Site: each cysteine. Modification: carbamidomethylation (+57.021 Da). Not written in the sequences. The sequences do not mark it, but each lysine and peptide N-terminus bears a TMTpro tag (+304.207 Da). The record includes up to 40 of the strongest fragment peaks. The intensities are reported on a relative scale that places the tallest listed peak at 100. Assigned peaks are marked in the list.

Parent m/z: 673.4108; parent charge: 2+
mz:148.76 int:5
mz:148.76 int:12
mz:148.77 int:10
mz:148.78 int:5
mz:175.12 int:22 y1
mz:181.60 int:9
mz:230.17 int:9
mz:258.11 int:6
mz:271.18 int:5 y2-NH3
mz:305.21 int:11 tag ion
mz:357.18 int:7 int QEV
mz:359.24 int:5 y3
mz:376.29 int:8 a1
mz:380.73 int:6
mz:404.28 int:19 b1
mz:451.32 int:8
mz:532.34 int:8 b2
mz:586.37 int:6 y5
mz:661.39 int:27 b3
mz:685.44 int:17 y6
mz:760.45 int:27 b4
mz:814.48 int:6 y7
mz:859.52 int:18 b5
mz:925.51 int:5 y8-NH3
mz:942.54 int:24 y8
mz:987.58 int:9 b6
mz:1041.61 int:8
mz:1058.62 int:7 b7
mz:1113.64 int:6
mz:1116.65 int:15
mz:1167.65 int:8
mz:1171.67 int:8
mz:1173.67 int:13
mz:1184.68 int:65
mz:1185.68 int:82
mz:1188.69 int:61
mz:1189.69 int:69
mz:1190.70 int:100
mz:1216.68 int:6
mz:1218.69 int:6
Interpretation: VQEVVQALR (confidence 0.99)
Modifications: only the fixed ones
Molecular formula: C53[13C]7H105N15[15N]2O17
Calculated mass: 1344.8050 Da
Share of listed intensity explained: 31%
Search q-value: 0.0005
Protein match: Valine--tRNA ligase, mitochondrial (Vars2, Q3U2A8)
Protein's organism: Mus musculus
Neutral mass: 1344.807 Da
Residues whose order the peaks leave open: none

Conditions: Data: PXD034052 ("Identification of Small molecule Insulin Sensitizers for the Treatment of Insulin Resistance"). organism=Mus musculus. Conditions of this sample: multiplex: pooled TMTpro-16plex channels of mixed experimental conditions. Protein digestion was performed with trypsin. Setup: Orbitrap Eclipse, HCD.